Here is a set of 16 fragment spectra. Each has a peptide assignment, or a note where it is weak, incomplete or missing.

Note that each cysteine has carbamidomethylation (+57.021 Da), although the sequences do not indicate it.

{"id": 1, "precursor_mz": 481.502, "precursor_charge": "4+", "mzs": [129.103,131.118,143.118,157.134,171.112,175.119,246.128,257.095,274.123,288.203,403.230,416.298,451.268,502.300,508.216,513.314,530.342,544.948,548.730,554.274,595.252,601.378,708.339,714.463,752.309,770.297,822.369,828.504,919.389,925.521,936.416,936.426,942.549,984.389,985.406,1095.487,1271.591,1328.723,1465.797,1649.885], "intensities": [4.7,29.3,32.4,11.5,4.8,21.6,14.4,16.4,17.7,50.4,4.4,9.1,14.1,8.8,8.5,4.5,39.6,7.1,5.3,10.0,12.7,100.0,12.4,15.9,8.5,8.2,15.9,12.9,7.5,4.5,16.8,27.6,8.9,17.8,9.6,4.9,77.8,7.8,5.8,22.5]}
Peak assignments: 175.119 (y1 +R), 416.298 (y3 +IK), 530.342 (y4 +N), 601.378 (y5 +A), 714.463 (y6 +L), 828.504 (y7 +N), 942.549 (y8 +N), 1328.723 (y12), 1465.797 (y13 +H), 1649.885 (y15 +PS), 274.123 (b2 +LC), 1095.487 (b10), 513.314 (y4-NH3), 925.521 (y8-NH3), 246.128 (a2), 508.216 (internal-PSHAD), 595.252 (internal-PSHADS)
Best candidate: LCPSHADSLNNLANIKR (confidence 98%)

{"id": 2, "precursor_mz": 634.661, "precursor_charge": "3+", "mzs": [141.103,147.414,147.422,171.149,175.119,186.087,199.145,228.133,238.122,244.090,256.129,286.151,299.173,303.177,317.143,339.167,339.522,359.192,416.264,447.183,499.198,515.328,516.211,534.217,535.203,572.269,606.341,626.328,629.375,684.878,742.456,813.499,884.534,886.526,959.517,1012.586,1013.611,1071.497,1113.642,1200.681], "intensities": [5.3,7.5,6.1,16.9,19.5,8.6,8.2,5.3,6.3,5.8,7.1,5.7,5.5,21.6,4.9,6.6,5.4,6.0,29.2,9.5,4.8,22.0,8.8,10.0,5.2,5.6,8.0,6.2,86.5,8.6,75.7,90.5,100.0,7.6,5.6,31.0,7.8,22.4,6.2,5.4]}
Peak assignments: 175.119 (y1 +R), 303.177 (y2 +Q), 416.264 (y3 +I), 515.328 (y4 +V), 629.375 (y5 +N), 742.456 (y6 +L), 813.499 (y7 +A), 884.534 (y8 +A), 1012.586 (y9 +Q), 1113.642 (y10 +T), 1200.681 (y11 +S), 684.878 (y13²⁺ +PA), 447.183 (b5), 534.217 (b6 +S), 286.151 (y2-NH3), 244.090 (b3-H2O), 516.211 (b6-H2O), 186.087 (internal-NA), 228.133 (internal-LN), 256.129 (internal-ASP), 299.173 (internal-ALN)
Best candidate: SSSNASPASTQAALNVIQR (confidence 99%)

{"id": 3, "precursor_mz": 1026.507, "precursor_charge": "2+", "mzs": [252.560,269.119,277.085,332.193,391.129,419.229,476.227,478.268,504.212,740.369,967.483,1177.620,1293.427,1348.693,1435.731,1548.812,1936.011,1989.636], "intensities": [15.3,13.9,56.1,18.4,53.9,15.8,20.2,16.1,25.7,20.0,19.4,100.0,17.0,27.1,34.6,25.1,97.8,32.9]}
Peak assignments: 332.193 (y3 +GQK), 419.229 (y4 +S), 740.369 (y7 +YAS), 967.483 (y9 +LN), 1177.620 (y11 +PL), 1348.693 (y13 +GN), 1435.731 (y14 +S), 1548.812 (y15 +L), 277.085 (b2 +M(+15.99)E), 391.129 (b3 +N), 504.212 (b4 +I)
Best candidate: M(+15.99)ENILSGNPLLNYASSGQK (confidence 70%); alternatively M(+15.99)ENILSGNPLLNYSSAGQK (confidence 30%)

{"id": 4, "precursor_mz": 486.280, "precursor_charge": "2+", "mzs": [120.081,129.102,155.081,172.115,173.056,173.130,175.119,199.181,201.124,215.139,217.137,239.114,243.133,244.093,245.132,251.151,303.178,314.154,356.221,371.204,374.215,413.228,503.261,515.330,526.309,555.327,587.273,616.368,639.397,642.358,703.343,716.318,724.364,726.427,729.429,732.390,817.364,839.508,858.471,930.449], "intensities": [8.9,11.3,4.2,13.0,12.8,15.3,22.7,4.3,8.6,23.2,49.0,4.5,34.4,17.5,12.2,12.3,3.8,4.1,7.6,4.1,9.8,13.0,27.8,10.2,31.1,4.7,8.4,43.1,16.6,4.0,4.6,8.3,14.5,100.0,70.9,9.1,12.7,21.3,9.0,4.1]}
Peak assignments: 175.119 (y1 +R), 303.178 (y2 +Q), 374.215 (y3 +A), 503.261 (y4 +E), 729.429 (y6 +LL), 858.471 (y7 +E), 243.133 (b2 +LE), 356.221 (b3 +L), 215.139 (a2)
Best candidate: LELLEAQR (confidence 99%)

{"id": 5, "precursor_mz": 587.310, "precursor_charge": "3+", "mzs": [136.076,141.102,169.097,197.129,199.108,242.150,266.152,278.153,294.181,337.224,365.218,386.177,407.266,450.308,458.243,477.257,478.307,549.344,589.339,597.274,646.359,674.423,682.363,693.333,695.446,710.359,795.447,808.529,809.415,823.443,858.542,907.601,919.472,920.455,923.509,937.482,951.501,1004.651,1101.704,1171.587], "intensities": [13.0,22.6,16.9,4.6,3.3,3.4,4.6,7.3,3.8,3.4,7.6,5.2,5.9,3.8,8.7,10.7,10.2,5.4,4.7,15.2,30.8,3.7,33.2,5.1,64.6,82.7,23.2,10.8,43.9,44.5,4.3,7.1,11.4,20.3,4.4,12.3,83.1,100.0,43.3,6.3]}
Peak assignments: 278.153 (y2 +MK), 589.339 (y5 +IPT), 646.359 (y6 +G), 809.415 (y7 +Y), 937.482 (y8 +Q), 386.177 (b3 +NDR), 597.274 (b6 +PGG), 710.359 (b7 +L), 823.443 (b8 +L), 951.501 (b9 +Q), 1171.587 (b11 +YG), 458.243 (y4-H2O), 919.472 (y8-H2O), 920.455 (y8-NH3), 693.333 (b7-NH3), 682.363 (b13-H2O²⁺), 795.447 (a8), 923.509 (a9), 199.108 (internal-PT), 242.150 (internal-LQ), 136.076 (imm. Y)
Best candidate: NDRPGGLLQYGIPTMK (confidence 99%)

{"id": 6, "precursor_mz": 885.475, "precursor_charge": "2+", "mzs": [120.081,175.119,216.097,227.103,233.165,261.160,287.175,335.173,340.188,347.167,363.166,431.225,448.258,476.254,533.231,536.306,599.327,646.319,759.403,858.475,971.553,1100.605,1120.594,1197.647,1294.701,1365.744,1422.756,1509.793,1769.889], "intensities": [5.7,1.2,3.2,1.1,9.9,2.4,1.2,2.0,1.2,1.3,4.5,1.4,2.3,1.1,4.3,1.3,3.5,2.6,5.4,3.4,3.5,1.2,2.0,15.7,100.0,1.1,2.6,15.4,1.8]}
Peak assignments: 175.119 (y1 +R), 347.167 (y3 +GD), 533.231 (y5 +GE), 646.319 (y6 +L), 759.403 (y7 +L), 858.475 (y8 +V), 971.553 (y9 +L), 1100.605 (y10 +E), 1197.647 (y11 +P), 599.327 (y11²⁺), 1294.701 (y12 +P), 1365.744 (y13 +A), 1422.756 (y14 +G), 1509.793 (y15 +S), 261.160 (b2 +FI), 476.254 (b5 +SGA), 233.165 (a2), 448.258 (a5), 216.097 (internal-SGA), 227.103 (internal-PE), 340.188 (internal-PEL), 536.306 (internal-PPELV), 120.081 (imm. F)
Best candidate: FISGAPPELVLLGEGDR (confidence 99%)

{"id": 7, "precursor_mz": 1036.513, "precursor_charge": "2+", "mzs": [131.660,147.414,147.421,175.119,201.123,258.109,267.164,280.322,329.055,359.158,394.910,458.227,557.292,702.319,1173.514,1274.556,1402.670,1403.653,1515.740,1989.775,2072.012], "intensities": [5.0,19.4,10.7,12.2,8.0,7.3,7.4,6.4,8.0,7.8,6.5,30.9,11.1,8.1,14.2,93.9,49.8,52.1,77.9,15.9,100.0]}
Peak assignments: 175.119 (y1 +R), 1173.514 (y9), 1274.556 (y10 +T), 1402.670 (y11 +K), 1515.740 (y12 +I), 201.123 (b2 +VT), 458.227 (b4 +EQ), 557.292 (b5 +V), 2072.012 (p), 258.109 (internal-EQ), 359.158 (internal-TEQ)
Best candidate: VTEQVIKTDEEYAYLDR (confidence 90%)

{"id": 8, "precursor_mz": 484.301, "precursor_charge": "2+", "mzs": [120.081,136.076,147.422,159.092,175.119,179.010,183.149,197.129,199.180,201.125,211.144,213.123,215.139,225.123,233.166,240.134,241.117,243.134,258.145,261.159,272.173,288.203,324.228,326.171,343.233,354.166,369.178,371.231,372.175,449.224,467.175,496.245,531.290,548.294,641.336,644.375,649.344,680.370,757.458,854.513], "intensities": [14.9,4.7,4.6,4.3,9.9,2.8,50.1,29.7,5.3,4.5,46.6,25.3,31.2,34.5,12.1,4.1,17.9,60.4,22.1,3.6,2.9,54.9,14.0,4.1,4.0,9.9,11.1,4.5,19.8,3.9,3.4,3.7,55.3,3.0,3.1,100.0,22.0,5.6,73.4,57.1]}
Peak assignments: 175.119 (y1 +R), 288.203 (y2 +L), 531.290 (y5 +GAD), 644.375 (y6 +L), 757.458 (y7 +L), 854.513 (y8 +P), 211.144 (b2 +LP), 324.228 (b3 +L), 183.149 (a2)
Best candidate: LPLLGADLR (confidence 99%)

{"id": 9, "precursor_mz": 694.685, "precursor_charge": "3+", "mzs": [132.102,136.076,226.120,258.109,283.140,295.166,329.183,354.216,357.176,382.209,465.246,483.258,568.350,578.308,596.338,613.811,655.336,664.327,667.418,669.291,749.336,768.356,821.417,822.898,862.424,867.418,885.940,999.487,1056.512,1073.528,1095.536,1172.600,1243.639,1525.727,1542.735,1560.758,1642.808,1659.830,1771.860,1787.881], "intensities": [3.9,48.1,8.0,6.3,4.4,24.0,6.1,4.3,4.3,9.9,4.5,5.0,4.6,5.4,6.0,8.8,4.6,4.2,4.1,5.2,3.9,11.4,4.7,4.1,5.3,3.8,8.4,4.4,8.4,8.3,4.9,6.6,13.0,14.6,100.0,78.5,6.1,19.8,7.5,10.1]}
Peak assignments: 132.102 (y1 +L), 295.166 (y2 +Y), 329.183 (b3 +QLS), 1073.528 (b9), 1172.600 (b10 +V), 1243.639 (b11 +A), 1560.758 (b14 +TTD), 1659.830 (b15 +V), 1787.881 (b16 +Q), 749.336 (b6-NH3), 862.424 (b7-NH3), 999.487 (b8-NH3), 1056.512 (b9-NH3), 613.811 (b11-NH3²⁺), 664.327 (b12-NH3²⁺), 1542.735 (b14-H2O), 1642.808 (b15-NH3), 885.940 (b16-NH3²⁺), 136.076 (imm. Y)
Best candidate: QLSHHYLHGVATTDVQYL (confidence 90%)

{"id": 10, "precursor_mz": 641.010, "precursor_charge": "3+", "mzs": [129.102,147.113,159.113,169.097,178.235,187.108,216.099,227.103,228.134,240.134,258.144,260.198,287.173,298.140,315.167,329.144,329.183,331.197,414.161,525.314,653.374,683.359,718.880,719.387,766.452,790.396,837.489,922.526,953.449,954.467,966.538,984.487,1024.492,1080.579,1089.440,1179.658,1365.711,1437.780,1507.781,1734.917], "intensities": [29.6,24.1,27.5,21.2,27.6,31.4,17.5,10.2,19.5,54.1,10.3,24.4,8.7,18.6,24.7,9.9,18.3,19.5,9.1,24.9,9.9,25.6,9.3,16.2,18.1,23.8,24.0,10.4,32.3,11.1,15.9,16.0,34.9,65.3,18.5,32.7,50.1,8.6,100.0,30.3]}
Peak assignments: 147.113 (y1 +K), 260.198 (y2 +I), 525.314 (y4 +HQ), 653.374 (y5 +Q), 766.452 (y6 +L), 837.489 (y7 +A), 966.538 (y8 +E), 1080.579 (y9 +N), 1179.658 (y10 +V), 1365.711 (y12 +GE), 683.359 (y12²⁺), 718.880 (y13²⁺ +A), 1507.781 (y14 +A), 1734.917 (y17 +AGV), 187.108 (b2 +VS), 258.144 (b3 +A), 315.167 (b4 +G), 129.102 (y1-H2O), 169.097 (b2-H2O), 240.134 (b3-H2O), 159.113 (a2), 287.173 (a4), 216.099 (internal-SAG), 228.134 (internal-AGV), 329.144 (internal-AAGE), 719.387 (y13²⁺ isotope)
Best candidate: VSAGVAAGEVNEALQHQIK (confidence 99%)

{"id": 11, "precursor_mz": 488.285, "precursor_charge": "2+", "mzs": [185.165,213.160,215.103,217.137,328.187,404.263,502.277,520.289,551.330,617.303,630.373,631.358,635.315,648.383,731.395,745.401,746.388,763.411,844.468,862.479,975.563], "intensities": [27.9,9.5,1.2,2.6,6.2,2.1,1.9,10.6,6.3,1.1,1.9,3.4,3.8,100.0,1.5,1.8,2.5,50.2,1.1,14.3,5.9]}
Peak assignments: 404.263 (y3 +TRK), 551.330 (y4 +F), 648.383 (y5 +P), 763.411 (y6 +D), 862.479 (y7 +V), 213.160 (b2 +IV), 328.187 (b3 +D), 630.373 (y5-H2O), 631.358 (y5-NH3), 745.401 (y6-H2O), 746.388 (y6-NH3), 844.468 (y7-H2O), 185.165 (a2), 975.563 (p), 215.103 (internal-VD), 502.277 (internal-PFTR)
Best candidate: IVDPFTRK (confidence 99%)

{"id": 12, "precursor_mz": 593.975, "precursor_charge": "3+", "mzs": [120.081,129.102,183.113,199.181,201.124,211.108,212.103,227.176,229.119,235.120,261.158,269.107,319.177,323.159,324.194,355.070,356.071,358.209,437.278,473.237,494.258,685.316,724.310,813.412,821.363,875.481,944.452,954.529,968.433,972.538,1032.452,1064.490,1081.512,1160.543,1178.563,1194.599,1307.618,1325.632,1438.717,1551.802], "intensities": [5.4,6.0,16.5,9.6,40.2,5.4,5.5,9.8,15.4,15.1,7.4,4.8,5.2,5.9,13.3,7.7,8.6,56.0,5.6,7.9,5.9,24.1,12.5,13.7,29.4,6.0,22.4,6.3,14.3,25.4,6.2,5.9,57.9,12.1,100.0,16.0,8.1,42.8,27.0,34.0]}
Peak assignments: 261.158 (y2 +NK), 358.209 (y3 +P), 473.237 (y4 +D), 685.316 (y6 +PD), 813.412 (y7 +K), 944.452 (y8 +M), 1081.512 (y9 +H), 1178.563 (y10 +P), 1325.632 (y11 +F), 1438.717 (y12 +L), 1551.802 (y13 +L), 229.119 (b2 +EV), 129.102 (y1-H2O), 1064.490 (y9-NH3), 1307.618 (y11-H2O), 211.108 (b2-H2O), 324.194 (b3-H2O), 437.278 (b4-H2O), 201.124 (a2), 199.181 (internal-LL-CO), 212.103 (internal-PN), 227.176 (internal-LL), 235.120 (internal-PH), 269.107 (internal-HM), 494.258 (internal-PHMK), 120.081 (imm. F)
Best candidate: EVLLFPHMKPDDPNK (confidence 99%)

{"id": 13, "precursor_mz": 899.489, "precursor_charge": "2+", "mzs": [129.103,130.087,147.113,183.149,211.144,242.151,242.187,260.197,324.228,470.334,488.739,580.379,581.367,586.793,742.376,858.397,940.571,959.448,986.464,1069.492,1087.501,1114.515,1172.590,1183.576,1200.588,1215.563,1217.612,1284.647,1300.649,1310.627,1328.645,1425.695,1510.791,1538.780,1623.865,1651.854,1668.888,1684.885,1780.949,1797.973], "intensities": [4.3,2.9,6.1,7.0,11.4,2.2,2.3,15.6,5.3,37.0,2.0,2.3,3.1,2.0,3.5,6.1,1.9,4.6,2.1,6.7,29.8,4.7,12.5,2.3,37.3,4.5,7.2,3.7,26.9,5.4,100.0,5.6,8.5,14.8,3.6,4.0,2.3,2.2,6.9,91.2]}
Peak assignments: 147.113 (y1 +K), 260.197 (y2 +L), 470.334 (y4 +PL), 1684.885 (y14), 858.397 (b7), 959.448 (b8 +T), 1087.501 (b9 +Q), 1200.588 (b10 +L), 1328.645 (b11 +Q), 1425.695 (b12 +P), 1538.780 (b13 +L), 1651.854 (b14 +L), 129.103 (y1-H2O), 130.087 (y1-NH3), 242.187 (y2-H2O), 581.367 (y5-NH3), 1069.492 (b9-H2O), 1310.627 (b11-H2O), 1172.590 (a10), 1300.649 (a11), 1510.791 (a13), 1623.865 (a14), 1797.973 (p), 183.149 (internal-PL-CO), 211.144 (internal-PL), 242.151 (internal-QL), 324.228 (internal-PLL)
Best candidate: LTQEDRDTQLQPLLK (confidence 99%)

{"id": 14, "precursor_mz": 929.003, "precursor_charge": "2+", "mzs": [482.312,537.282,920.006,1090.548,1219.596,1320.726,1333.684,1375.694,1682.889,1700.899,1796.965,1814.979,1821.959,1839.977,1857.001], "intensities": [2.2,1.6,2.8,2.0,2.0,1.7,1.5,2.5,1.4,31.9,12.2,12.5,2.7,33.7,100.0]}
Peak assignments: 482.312 (y4), 1320.726 (y11), 537.282 (b5), 1090.548 (b10), 1219.596 (b11 +E), 1375.694 (b12 +R), 1682.889 (b15 +PPL), 920.006 (p-H2O²⁺), 1857.001 (p)
Best candidate: GPPREPEVVEERPPLR (confidence 90%)

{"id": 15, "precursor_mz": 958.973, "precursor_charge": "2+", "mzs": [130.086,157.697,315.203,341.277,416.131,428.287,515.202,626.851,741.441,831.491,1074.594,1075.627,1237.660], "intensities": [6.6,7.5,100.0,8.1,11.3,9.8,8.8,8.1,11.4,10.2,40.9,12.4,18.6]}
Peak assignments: 315.203 (y3 +PAK), 428.287 (y4 +L), 1074.594 (y10), 1237.660 (y11 +Y), 130.086 (y1-NH3), 515.202 (b6-H2O)
Best candidate: TTGGESFYGLYNQALPAK (confidence 60%)

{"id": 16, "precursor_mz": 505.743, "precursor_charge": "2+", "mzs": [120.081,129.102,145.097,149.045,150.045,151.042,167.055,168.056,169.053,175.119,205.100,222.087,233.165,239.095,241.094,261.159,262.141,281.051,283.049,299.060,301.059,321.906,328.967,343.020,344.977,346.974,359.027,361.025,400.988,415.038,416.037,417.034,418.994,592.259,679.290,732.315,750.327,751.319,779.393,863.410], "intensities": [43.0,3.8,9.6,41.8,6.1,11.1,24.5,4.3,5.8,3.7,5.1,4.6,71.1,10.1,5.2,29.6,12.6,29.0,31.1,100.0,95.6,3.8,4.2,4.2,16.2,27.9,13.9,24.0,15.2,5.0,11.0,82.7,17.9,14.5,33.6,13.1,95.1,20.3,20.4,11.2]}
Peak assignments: 262.141 (y2 +DK), 592.259 (y6), 679.290 (y7 +S), 750.327 (y8 +A), 863.410 (y9 +L), 261.159 (b2 +FL), 129.102 (y1-H2O), 732.315 (y8-H2O), 233.165 (a2), 120.081 (imm. F)
Best candidate: FLASGGTDDK (confidence 99%)

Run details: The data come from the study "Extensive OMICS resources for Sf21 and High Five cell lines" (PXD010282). Species listed for the study: Spodoptera frugiperda and Trichoplusia ni. Enzyme used for proteolysis: trypsin. Multiply charged fragments may be listed at their singly charged m/z, since the data were charge-deconvoluted.